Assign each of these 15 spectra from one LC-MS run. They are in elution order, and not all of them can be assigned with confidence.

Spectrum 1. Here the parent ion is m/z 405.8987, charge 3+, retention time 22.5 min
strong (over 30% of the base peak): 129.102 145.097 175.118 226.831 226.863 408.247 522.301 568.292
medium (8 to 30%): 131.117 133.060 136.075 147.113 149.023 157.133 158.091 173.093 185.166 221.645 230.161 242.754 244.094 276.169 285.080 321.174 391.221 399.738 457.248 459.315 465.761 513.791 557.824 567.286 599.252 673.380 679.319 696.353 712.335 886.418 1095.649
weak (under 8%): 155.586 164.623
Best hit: TALDQIN(+0.98)KRR 0.95
Identified fragments: 145.10 [a2]; 158.09 [y1-NH3]; 173.09 [b2]; 175.12 [y1]; 221.65 [y3-NH3 2+]; 230.16 [y3 2+]; 244.09 [DQ internal]; 399.74 [y6-NH3 2+]; 408.25 [y6 2+]; 457.25 [y7-NH3 2+]; 459.32 [y3]; 465.76 [y7 2+]; 513.79 [y8-NH3 2+]; 522.30 [y8 2+]; 557.82 [y9 2+]

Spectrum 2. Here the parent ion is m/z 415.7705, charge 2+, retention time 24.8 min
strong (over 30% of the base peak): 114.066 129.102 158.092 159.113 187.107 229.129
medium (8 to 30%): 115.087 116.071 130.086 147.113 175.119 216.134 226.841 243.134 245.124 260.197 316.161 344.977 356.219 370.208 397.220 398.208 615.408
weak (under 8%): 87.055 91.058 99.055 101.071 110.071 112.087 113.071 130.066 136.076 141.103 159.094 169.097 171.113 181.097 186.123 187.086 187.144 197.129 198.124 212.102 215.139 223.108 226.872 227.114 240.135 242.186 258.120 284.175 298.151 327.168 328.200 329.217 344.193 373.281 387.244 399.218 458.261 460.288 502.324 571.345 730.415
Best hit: SKIEILK 0.80
Identified fragments: 129.10 [y1-H2O]; 130.09 [y1-NH3]; 147.11 [y1]; 198.12 [b2-H2O]; 216.13 [b2]; 242.19 [y2-H2O]; 260.20 [y2]; 329.22 [b3]; 373.28 [y3]; 458.26 [b4]; 502.32 [y4]; 571.35 [b5]; 615.41 [y5]

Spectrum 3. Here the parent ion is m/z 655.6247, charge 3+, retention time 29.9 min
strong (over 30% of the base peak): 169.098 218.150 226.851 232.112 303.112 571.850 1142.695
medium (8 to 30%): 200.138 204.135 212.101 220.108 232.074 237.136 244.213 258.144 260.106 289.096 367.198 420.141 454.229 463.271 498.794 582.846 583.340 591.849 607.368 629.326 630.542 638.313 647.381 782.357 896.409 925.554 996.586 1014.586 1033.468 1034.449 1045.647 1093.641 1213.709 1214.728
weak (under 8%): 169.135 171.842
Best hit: AAC(+57.02)VC(+57.02)QELHN(+0.98)QQASYGK 0.80; or AAC(+57.02)VC(+57.02)QELHNQ(+0.98)QASYGK 0.10; or AAC(+57.02)VC(+57.02)QELHNQQ(+0.98)ASYGK 0.10
Positional isomers that this scan does not fully resolve.
Identified fragments (first sequence): 204.14 [y2]; 303.11 [b3]; 367.20 [y3]; 420.14 [C(+57.02)VC(+57.02) internal]; 454.23 [y4]; 638.31 [y11 2+]; 782.36 [y13 2+]; 896.41 [y8]; 1033.47 [y9]

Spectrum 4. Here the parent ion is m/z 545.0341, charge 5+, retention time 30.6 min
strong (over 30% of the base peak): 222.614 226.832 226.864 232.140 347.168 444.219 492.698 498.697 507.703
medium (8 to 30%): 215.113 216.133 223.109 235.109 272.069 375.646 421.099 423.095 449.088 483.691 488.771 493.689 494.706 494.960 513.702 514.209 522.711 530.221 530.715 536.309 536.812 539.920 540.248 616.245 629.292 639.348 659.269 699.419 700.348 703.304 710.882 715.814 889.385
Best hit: QC(+57.02)SKEDGGGWWYNRC(+57.02)HAANPN(+0.98)GR 0.90
Identified fragments: 215.11 [y2-NH3]; 222.61 [y4 2+]; 232.14 [y2]; 272.07 [b2-NH3]; 347.17 [y3]; 444.22 [y4]; 616.25 [b5-NH3]; 629.29 [y6]; 700.35 [y7]; 715.81 [y12 2+]

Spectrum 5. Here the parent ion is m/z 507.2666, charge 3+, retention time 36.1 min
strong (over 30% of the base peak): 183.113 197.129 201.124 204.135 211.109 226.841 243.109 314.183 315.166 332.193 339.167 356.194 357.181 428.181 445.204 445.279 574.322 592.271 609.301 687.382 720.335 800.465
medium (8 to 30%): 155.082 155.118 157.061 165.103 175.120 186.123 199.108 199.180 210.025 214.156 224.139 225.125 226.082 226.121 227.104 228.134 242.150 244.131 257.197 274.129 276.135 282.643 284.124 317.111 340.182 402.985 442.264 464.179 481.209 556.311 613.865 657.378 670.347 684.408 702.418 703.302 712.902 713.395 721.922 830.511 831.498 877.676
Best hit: KN(+0.98)SNFQLNQLQGK 0.80; or KNSN(+0.98)FQLNQLQGK 0.10
Positional isomers that this scan does not fully resolve.
Identified fragments (first sequence): 186.12 [y2-H2O]; 204.14 [y2]; 226.12 [b2-H2O]; 227.10 [b2-NH3]; 244.13 [b2]; 314.18 [y3-H2O]; 315.17 [y3-NH3]; 317.11 [N(+0.98)SN internal]; 332.19 [y3]; 356.19 [QLN internal]; 428.18 [b4-NH3]; 445.20 [b4]; 445.28 [y4]; 464.18 [N(+0.98)SNF internal]; 556.31 [y5-NH3]; 592.27 [b5]; 670.35 [y6-NH3]; 687.38 [y6]; 703.30 [b6-NH3]; 720.34 [b6]; 800.47 [y7]

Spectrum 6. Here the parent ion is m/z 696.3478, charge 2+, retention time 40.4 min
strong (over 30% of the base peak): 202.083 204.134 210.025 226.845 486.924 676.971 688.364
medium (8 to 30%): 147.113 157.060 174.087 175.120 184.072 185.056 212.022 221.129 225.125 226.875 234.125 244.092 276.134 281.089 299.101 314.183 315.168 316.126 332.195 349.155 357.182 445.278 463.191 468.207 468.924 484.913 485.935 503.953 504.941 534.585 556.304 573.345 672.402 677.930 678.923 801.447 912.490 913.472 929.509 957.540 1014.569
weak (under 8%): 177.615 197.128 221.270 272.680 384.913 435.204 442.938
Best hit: NSNFQLN(+0.98)QLQGK 0.95
Identified fragments: 147.11 [y1]; 174.09 [a2]; 184.07 [b2-H2O]; 185.06 [b2-NH3]; 202.08 [b2]; 204.13 [y2]; 244.09 [N(+0.98)Q internal]; 276.13 [FQ internal]; 299.10 [b3-NH3]; 314.18 [y3-H2O]; 315.17 [y3-NH3]; 316.13 [b3]; 332.20 [y3]; 445.28 [y4]; 463.19 [b4]; 688.36 [y6]; 801.45 [y7]; 929.51 [y8]

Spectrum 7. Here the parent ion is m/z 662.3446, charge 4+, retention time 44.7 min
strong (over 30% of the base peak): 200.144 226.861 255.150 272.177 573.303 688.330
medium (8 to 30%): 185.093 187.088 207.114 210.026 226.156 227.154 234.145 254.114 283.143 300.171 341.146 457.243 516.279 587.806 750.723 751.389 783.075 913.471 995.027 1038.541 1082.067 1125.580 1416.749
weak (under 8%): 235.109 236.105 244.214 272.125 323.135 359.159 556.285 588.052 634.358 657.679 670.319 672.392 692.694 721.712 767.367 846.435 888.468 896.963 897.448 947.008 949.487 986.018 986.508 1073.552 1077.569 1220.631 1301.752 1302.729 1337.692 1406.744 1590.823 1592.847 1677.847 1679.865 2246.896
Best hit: WLPSSSPVTGYRVTTTPKN(+0.98)GPGQSK 0.99
Identified fragments: 185.09 [PS internal]; 226.16 [PK internal]; 234.15 [y2]; 254.11 [PSS-H2O internal]; 272.13 [PSS internal]; 272.18 [a2]; 283.14 [PGQ internal]; 300.17 [b2]; 359.16 [PSSS internal]; 457.24 [y9 2+]; 516.28 [y5]; 573.30 [y6]; 670.32 [y7-H2O]; 688.33 [y7]; 692.69 [y20 3+]; 721.71 [y21 3+]; 750.72 [y22 3+]; 783.08 [y23 3+]; 846.44 [y16 2+]; 896.96 [y17 2+]; 913.47 [y9]; 986.02 [y19-H2O 2+]; 986.51 [y19-NH3 2+]; 995.03 [y19 2+]; 1038.54 [y20 2+]; 1073.55 [y21-NH3 2+]; 1082.07 [y21 2+]; 1125.58 [y22 2+]

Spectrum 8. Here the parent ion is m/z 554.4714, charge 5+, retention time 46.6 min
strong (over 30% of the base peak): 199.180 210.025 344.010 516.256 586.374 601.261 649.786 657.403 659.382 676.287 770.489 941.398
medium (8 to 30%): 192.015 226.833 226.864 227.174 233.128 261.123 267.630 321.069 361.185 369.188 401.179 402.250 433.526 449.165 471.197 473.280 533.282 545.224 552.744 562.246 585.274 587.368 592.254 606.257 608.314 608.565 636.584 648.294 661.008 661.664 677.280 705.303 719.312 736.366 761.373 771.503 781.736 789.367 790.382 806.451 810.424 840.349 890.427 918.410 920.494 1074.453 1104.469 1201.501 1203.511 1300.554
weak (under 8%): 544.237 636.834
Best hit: C(+57.02)C(+57.02)KLPESERLPC(+57.02)SEN(+0.98)HLALALNR 0.70; or C(+57.02)C(+57.02)KLPESERLPC(+57.02)SENHLALALNR isolated at M+1 0.05
The 1 Da shift has two readings: isotope or deamidation.
Identified fragments (first sequence): 321.07 [b2]; 402.25 [y3]; 449.17 [b3]; 473.28 [y4]; 544.24 [b4-H2O]; 545.22 [b4-NH3]; 562.25 [b4]; 586.37 [y5]; 657.40 [y6]; 661.01 [y17 3+]; 736.37 [y19 3+]; 770.49 [y7]

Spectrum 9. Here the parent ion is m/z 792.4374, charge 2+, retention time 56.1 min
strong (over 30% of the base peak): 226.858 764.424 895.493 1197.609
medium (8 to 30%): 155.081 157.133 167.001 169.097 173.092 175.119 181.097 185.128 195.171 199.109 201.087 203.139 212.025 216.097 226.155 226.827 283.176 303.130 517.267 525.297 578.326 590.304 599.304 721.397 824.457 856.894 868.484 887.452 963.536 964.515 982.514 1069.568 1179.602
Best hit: AEEGPKLVASSQLALA 0.90
Identified fragments: 155.08 [GP internal]; 173.09 [a2]; 185.13 [y2-H2O]; 201.09 [b2]; 203.14 [y2]; 216.10 [SQ internal]; 226.16 [PK internal]; 283.18 [GPK internal]; 303.13 [SSQ internal]; 590.30 [b12-H2O 2+]; 599.30 [b12 2+]; 824.46 [b8]; 895.49 [b9]; 964.52 [b10-H2O]; 982.51 [b10]; 1069.57 [b11]; 1179.60 [b12-H2O]; 1197.61 [b12]

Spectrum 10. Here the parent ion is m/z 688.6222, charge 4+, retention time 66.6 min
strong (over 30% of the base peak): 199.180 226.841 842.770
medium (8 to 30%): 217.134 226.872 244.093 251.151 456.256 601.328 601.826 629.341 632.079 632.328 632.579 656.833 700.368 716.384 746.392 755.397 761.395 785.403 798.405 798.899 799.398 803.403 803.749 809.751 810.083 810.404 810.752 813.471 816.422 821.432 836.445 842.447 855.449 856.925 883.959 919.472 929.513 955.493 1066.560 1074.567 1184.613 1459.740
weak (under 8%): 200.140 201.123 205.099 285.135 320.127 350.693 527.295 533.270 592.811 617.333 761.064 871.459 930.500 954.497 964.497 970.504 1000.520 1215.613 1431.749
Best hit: IIPFNRIAIGEGQQFHLGAAKQAGDV isolated at M+1 0.40; or IIPFN(+0.98)RIAIGEGQQFHLGAAKQAGDV 0.20
The 1 Da shift has two readings: isotope or deamidation.
Identified fragments (first sequence): 199.18 [a2]; 244.09 [GEG internal]; 456.26 [y10-H2O 2+]; 617.33 [y6]; 798.41 [y9-H2O]; 799.40 [y9-NH3]; 809.75 [y23 3+]; 810.08 [y23 3+ isotope]; 816.42 [y9]; 856.93 [y17 2+]; 929.51 [y10]; 1066.56 [y11]; 1074.57 [y21-H2O 2+]

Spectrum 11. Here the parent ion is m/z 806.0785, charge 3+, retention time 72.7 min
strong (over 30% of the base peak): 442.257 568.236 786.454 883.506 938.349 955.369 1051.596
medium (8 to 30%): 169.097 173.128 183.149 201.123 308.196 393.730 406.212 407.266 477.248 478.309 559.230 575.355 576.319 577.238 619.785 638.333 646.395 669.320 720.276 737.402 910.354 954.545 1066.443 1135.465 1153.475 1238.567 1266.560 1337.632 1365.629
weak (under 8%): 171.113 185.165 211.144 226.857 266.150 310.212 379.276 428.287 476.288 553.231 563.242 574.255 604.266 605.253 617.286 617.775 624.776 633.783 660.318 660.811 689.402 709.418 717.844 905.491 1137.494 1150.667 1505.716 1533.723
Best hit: C(+39.99)ASFRDSMKSIVPAPPLVAC(+57.02)VK 0.70
Identified fragments: 169.10 [PA internal]; 171.11 [VA internal]; 173.13 [SI-CO internal]; 183.15 [PL-CO internal]; 201.12 [SI internal]; 211.14 [PL internal]; 266.15 [PAP internal]; 308.20 [PPL internal]; 310.21 [IVP internal]; 393.73 [y7 2+]; 406.21 [y3]; 407.27 [PPLV internal]; 428.29 [KSIV internal]; 442.26 [y8 2+]; 476.29 [PAPPL internal]; 477.25 [y4]; 568.24 [b10-H2O 2+]; 575.36 [PAPPLV internal]; 576.32 [y5]; 577.24 [b10 2+]; 605.25 [b5]; 624.78 [b11-H2O 2+]; 633.78 [b11 2+]; 638.33 [PPLVAC(+57.02) internal]; 689.40 [y6]; 720.28 [b6]; 786.45 [y7]; 883.51 [y8]; 910.35 [a8]; 938.35 [b8]; 954.55 [y9]; 1051.60 [y10]; 1066.44 [b9]; 1135.47 [b10-H2O]; 1150.67 [y11]; 1153.48 [b10]; 1238.57 [a11]; 1266.56 [b11]; 1337.63 [a12]; 1365.63 [b12]; 1505.72 [a14]; 1533.72 [b14]

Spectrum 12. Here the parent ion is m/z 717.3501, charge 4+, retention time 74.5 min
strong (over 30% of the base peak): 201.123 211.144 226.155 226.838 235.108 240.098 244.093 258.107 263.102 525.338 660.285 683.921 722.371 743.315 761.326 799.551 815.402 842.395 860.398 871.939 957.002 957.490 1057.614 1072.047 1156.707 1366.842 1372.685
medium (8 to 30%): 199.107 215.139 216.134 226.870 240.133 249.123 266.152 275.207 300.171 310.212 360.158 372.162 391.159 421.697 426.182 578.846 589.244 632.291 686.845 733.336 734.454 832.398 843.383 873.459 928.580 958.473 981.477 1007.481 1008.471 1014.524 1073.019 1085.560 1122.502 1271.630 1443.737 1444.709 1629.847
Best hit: SSTLNGYDN(+0.98)GIIWATWKSRWYSMK isolated at M+1 0.55; or SSTLN(+0.98)GYDNGIIWATWKSRWYSMK isolated at M+1 0.20; or SSTLNGYDNGIIWATWKSRWYSMK isolated at M+2 0.15
The 1 Da shift has two readings: isotope or deamidation.
Identified fragments (first sequence): 258.11 [b3-H2O]; 686.85 [y10 2+]; 722.37 [y11 2+]; 815.40 [y12 2+]; 871.94 [y13 2+]; 957.00 [y15 2+]; 1014.52 [y16 2+]; 1085.56 [y8]; 1271.63 [y9]; 1372.69 [y10]; 1443.74 [y11]

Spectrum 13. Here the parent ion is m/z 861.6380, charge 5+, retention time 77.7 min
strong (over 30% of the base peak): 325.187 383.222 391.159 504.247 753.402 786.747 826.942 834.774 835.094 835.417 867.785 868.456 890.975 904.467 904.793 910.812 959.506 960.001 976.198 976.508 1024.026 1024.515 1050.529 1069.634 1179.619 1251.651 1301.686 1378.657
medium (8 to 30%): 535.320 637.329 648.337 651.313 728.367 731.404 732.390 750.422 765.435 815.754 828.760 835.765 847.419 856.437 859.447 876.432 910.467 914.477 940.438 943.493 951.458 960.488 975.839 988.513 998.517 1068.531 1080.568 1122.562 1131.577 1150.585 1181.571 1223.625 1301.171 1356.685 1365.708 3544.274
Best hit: DFQLFKDGVAQEPVQ(+0.98)VGSPTIEHQFPLGAVTSDTRGLYR 0.55; or DFQLFKDGVAQEPVQVGSPTIEHQFPLGAVTSDTRGLYR isolated at M+1 0.30
The 1 Da shift has two readings: isotope or deamidation.
Identified fragments (first sequence): 383.22 [y6 2+]; 391.16 [b3]; 504.25 [b4]; 648.34 [y12 2+]; 651.31 [b5]; 753.40 [y14 2+]; 765.44 [y6]; 786.75 [y21 3+]; 815.75 [y22 3+]; 826.94 [y15 2+]; 834.77 [y23 3+]; 867.79 [y24 3+]; 876.43 [b7-H2O]; 890.98 [y16 2+]; 910.81 [y25 3+]; 951.46 [b8]; 959.51 [y17 2+]; 960.00 [y17 2+ isotope]; 1024.03 [y18 2+]; 1050.53 [b9]; 1068.53 [y9]; 1080.57 [y19 2+]; 1122.56 [y20-NH3 2+]; 1150.59 [y10-NH3]; 1179.62 [y21 2+]; 1251.65 [y23 2+]; 1301.17 [y24 2+]; 1356.69 [y25-H2O 2+]; 1365.71 [y25 2+]; 1378.66 [b12]

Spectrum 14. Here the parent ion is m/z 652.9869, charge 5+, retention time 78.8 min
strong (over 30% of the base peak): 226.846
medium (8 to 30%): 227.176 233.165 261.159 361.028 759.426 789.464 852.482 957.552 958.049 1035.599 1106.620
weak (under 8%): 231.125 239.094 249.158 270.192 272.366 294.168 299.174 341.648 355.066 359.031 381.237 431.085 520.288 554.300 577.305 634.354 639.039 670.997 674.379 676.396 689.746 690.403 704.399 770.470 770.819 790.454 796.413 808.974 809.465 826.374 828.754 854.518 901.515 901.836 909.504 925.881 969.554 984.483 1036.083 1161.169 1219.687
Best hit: LLLFAPSVVHLGVPLSVGLQLHDAPRGQVVK isolated at M+1 0.90
Identified fragments: 227.18 [b2]; 299.17 [GLQ internal]; 520.29 [PSVVH internal]; 674.38 [y12 2+]; 759.43 [y14 2+]; 808.97 [y15 2+]; 852.48 [y16 2+]; 854.52 [y8]; 901.52 [y26 3+]; 957.55 [y18 2+]; 958.05 [y18 2+ isotope]; 969.55 [y9]; 1035.60 [y20 2+]; 1106.62 [y10]; 1219.69 [y11]

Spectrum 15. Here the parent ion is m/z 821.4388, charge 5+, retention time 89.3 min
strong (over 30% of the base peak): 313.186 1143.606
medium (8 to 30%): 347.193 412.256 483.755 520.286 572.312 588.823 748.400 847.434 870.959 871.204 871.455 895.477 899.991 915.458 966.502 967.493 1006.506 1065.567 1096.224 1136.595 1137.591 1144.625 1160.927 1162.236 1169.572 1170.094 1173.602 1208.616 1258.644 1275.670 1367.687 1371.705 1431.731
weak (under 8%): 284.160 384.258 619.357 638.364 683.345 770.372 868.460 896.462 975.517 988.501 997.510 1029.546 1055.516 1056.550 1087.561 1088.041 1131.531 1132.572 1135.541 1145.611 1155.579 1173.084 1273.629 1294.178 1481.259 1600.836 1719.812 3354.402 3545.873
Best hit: AQLVPLPVSVHVEFAVAATDC(+57.02)VAKEVIDPAKC(+57.02)NLLAEK isolated at M+1 0.90
Identified fragments: 284.16 [PVS internal]; 313.19 [b3]; 347.19 [y3]; 384.26 [a4]; 412.26 [b4]; 520.29 [PVSVH internal]; 572.31 [y10 2+]; 619.36 [PVSVHV internal]; 847.43 [y7]; 899.99 [y16 2+]; 975.52 [y8]; 1029.55 [y18 2+]; 1137.59 [y20 2+]; 1143.61 [y10]; 1160.93 [y32 3+]; 1173.08 [y21 2+]; 1208.62 [y22 2+]; 1258.64 [y11]; 1431.73 [y26 2+]; 1481.26 [y27 2+]

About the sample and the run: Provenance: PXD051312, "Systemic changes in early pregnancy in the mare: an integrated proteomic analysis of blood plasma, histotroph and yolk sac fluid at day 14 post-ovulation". The sample derives from Equus caballus. Experimental condition: health: non-pregnant; time: day 14 post-ovulation. Enzyme: trypsin. Fragment ions were generated by HCD.